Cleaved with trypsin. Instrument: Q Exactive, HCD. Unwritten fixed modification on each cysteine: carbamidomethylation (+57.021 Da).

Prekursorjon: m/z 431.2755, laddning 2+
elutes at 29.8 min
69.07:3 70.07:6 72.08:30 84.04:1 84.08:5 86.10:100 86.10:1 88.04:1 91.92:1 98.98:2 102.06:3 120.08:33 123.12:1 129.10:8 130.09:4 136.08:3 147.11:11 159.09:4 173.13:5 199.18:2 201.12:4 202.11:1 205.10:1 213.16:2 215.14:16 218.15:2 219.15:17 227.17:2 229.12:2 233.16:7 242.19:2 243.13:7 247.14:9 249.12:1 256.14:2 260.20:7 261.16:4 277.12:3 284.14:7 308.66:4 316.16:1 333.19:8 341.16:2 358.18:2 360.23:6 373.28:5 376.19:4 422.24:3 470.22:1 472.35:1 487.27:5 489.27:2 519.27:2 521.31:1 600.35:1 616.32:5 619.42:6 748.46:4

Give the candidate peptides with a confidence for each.
1. IEFVLLK, probability 0.90
2. LEFVLIK, probability 0.05
The sequence fits with Ile and with Leu.

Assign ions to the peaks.
mz,ion
147.11,y1
260.20,y2
373.28,y3
472.35,y4
619.42,y5
748.46,y6
243.13,b2
489.27,b4
129.10,y1-H2O
130.09,y1-NH3
242.19,y2-H2O
215.14,a2
199.18,internal LL-CO
213.16,internal VL
219.15,internal FV-CO
227.17,internal LL
247.14,internal FV
249.12,internal EF-CO
277.12,internal EF
358.18,internal EFV-H2O
360.23,internal FVL
376.19,internal EFV
72.08,imm(V)
84.04,imm(E-H2O)
84.08,imm(K-NH3)
86.10,imm(L/I)
102.06,imm(E)
120.08,imm(F)

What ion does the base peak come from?
The ion imm(L/I) accounts for m/z 86.10: the immonium ion of leucine or isoleucine.

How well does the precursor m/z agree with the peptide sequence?
The calculated m/z equals 431.2758; accordingly, the error equals -0.8 ppm.